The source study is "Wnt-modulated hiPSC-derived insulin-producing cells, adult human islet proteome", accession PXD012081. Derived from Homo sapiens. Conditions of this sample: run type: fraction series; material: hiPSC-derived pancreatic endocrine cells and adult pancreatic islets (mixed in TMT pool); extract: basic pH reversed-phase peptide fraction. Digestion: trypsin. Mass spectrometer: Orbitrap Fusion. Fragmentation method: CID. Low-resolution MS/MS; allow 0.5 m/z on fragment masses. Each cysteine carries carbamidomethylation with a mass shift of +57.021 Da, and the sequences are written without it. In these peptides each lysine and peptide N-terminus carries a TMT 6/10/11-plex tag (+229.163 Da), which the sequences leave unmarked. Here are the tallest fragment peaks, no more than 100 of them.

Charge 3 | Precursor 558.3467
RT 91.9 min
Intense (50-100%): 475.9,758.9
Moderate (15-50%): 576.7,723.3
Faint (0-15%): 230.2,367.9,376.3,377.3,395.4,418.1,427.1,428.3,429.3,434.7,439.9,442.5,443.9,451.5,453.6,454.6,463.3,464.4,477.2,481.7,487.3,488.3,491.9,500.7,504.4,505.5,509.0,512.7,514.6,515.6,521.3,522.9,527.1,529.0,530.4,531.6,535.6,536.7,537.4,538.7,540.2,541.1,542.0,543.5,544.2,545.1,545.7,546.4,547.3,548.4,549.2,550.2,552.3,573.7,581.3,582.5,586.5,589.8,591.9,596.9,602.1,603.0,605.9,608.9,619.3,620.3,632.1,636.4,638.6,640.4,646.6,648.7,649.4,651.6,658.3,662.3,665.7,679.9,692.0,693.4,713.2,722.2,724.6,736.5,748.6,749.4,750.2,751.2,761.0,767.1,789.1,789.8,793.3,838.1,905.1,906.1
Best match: FKTDFLSK - 99%
Modifications: only the fixed ones | Chemical formula: C71[13C]12H132N13[15N]3O19 | Monoisotopic mass: 1672.0168 Da | Error: +0.9 ppm | Backbone bonds with an ion: 4 of 7 | Taxon: Homo sapiens | Measured neutral mass: 1672.018 Da | Stretches of unproven order: F1-D4
What each peak is: 376.3 [y1]; 463.3 [y2]; 464.4 [y2 13C]; 475.9 [b4^2]; 552.3 [p-H2O^3]; 576.7 [y3]; 605.9 [b6^2]; 723.3 [y4]